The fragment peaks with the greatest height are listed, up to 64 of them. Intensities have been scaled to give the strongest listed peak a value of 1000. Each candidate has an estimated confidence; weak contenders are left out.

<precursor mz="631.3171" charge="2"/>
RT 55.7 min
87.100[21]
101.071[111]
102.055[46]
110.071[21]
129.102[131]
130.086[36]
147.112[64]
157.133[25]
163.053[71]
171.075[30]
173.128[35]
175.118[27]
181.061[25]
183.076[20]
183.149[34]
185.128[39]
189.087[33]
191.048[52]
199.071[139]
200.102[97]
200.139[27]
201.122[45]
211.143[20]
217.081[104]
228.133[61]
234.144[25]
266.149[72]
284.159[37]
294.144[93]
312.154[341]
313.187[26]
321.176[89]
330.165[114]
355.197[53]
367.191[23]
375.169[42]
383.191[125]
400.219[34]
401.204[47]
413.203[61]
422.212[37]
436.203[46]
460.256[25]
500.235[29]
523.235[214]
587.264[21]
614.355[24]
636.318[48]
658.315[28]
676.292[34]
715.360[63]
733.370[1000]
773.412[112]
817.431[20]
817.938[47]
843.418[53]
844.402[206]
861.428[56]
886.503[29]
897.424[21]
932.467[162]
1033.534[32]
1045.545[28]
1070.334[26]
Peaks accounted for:
147.112 y(1) +K
234.144 y(2) +S
321.176 y(3) +S
436.203 y(4) +D
523.235 y(5) +S
636.318 y(6) +I
733.370 y(7) +P
367.191 y(7)^2+
861.428 y(8) +Q
932.467 y(9) +A
1045.545 y(10) +L
217.081 b(2) +ES
330.165 b(3) +L
401.204 b(4) +A
129.102 y(1)-18
130.086 y(1)-17
715.360 y(7)-18
843.418 y(8)-18
844.402 y(8)-17
422.212 y(8)-18^2+
199.071 b(2)-18
312.154 b(3)-18
383.191 b(4)-18
102.055 a(1)
189.087 a(2)
157.133 internal-LA-28
173.128 internal-SL-28
183.149 internal-PI-28
185.128 internal-LA
200.102 internal-AQ
201.122 internal-SL
211.143 internal-PI
313.187 internal-LAQ
400.219 internal-SLAQ
413.203 internal-PISD
500.235 internal-PISDS
587.264 internal-PISDSS
101.071 imm. Q
Likeliest peptide: ESLAQPISDSSK - near certain
Modifications: none; Elemental formula: C52H88N14O22; Calculated mass: 1260.6198 Da; Precursor error: -0.1 ppm; Matched intensity: 78%; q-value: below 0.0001; Measured neutral mass: 1260.620 Da

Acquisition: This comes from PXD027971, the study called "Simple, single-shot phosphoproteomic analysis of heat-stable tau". Organisms in this study: Macaca mulatta and Rattus norvegicus. Experimental condition: material: dorsolateral prefrontal cortex; time: 28.6 years of age; age group: aged; extract: heat-stable fraction, total lysate (unenriched). Proteolytic enzyme: trypsin. Measured on Q Exactive.